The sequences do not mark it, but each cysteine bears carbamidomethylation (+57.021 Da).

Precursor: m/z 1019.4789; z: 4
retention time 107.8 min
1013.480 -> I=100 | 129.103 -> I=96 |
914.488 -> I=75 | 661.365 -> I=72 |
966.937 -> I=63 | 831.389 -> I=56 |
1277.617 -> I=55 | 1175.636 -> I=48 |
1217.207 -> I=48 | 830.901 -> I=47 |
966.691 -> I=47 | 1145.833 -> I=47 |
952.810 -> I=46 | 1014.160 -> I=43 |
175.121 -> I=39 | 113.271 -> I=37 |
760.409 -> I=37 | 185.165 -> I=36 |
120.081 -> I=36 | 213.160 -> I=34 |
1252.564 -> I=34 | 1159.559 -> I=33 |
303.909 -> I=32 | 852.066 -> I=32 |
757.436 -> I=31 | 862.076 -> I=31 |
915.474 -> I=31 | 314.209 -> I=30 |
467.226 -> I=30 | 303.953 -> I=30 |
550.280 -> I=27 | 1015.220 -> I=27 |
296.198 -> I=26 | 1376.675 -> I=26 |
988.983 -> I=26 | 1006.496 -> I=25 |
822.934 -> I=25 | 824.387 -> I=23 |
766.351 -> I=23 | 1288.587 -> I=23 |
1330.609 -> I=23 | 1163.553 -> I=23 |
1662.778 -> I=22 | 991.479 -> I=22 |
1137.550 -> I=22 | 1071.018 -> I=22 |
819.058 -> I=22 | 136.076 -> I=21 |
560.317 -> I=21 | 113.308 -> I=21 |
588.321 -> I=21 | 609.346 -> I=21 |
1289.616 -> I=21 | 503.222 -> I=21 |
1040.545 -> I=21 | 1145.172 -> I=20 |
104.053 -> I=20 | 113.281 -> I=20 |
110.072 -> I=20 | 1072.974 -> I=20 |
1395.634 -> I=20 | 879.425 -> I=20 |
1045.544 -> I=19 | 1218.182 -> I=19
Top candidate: LVTISKDPYEACDGAHALVICTEWDMFKELDYER (probable, 90%)
PTMs: only the fixed ones
Molecular formula: C180H272N44O58S3
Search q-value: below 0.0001
Protein: UDP-glucose 6-dehydrogenase (Ugdh, O70475)
Position in protein: 394-427
Stretches of unproven order: L1-V2, I4-K6, P8-A15, A17-E23, W24-M26, F27-K28, E29-D31, Y32-E33
Interpreted peaks: 175.121 = y1, 467.226 = y3, 824.387 = y6, 550.280 = y8++, 766.351 = y11++, 1159.559 = y18++, 819.058 = y19+++, 1145.172 = y28+++, 213.160 = b2, 314.209 = b3, 757.436 = b7, 879.425 = b16++, 296.198 = b3-H2O, 185.165 = a2, 1015.220 = precursor-NH3++++, 104.053 = imm. M, 110.072 = imm. H, 120.081 = imm. F, 136.076 = imm. Y

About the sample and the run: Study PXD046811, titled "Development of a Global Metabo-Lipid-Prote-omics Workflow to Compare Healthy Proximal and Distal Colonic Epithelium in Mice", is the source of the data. Species of origin: Mus musculus. Sample details: genotype: wild type; health: healthy. Protease: trypsin. For these measurements the instrument was Q Exactive HF-X and fragmentation was done by HCD.